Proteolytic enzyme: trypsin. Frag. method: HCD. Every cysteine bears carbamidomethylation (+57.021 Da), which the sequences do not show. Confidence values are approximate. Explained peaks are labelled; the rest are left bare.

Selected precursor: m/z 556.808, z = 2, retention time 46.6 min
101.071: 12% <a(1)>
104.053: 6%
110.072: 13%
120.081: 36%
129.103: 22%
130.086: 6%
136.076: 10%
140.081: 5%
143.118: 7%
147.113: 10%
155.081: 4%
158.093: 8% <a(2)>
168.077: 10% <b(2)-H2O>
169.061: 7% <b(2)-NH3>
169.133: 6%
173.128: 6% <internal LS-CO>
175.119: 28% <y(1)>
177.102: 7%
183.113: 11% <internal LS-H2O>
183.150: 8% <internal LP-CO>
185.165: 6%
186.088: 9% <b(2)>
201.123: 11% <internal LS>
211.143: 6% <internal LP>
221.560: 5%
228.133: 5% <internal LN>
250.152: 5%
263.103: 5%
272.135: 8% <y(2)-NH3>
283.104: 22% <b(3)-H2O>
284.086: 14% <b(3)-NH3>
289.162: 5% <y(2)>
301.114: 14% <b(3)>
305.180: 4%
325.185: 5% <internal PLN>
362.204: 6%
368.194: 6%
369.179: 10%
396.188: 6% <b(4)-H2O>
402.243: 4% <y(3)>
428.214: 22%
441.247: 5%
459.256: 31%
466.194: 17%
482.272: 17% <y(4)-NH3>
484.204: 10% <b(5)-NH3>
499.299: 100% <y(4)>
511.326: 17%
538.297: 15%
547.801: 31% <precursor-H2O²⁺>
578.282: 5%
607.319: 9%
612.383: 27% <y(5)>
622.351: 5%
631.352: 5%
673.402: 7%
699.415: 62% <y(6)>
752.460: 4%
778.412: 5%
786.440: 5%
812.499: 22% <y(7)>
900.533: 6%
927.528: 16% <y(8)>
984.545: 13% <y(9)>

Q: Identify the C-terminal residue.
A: Arginine (R).

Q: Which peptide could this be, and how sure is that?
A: QGN[Deamidated]LSLPLNR (confidence 99%)

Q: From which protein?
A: NAD kinase 2, mitochondrial (NADK2, Q4G0N4), residues 341 to 350.